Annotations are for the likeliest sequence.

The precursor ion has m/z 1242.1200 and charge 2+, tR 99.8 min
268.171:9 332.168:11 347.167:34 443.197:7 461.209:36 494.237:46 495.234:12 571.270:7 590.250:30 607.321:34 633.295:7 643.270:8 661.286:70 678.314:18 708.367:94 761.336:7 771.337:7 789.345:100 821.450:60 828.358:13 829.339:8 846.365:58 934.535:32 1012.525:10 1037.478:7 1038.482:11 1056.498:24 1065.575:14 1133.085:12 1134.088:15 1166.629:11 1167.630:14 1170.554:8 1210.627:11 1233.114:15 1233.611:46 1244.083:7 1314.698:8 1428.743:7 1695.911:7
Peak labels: 789.345 [b7] | 708.367 [y6] | 661.286 [b6] | 821.450 [y7] | 846.365 [b8] | 1233.611 [p-NH3^2] | 494.237 [y4] | 461.209 [b4] | 607.321 [y5] | 347.167 [y3] | 934.535 [y8] | 590.250 [b5] | 1056.498 [b10] | 1233.114 [p-H2O^2] | 1065.575 [y9] | 1167.630 [y10 isotope] | 828.358 [b8-H2O] | 1133.085 [y20^2] | 332.168 [b3] | 1166.629 [y10] | 1038.482 [b10-H2O] | 1170.554 [b11] | 643.270 [b6-H2O] | 829.339 [b8-NH3] | 771.337 [b7-H2O] | 633.295 [a6] | 443.197 [b4-H2O]
Peptide call: AM[Oxidation]LEEAQGPINFTMLLTLFGDR (secure)
Chemical formula: C110H175N27O34S2 | Calculated mass: 2482.2236 Da | Intensity explained: 87% | Cleavages seen: 17 of 21 | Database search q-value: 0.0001 | Observed mass: 2482.225 Da

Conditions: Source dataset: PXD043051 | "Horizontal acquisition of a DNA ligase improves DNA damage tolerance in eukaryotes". The analysed material came from Adineta vaga. Experimental condition: material: whole animal soluble protein extract. Digestion protease: trypsin. What were the spectra measured on? timsTOF Pro.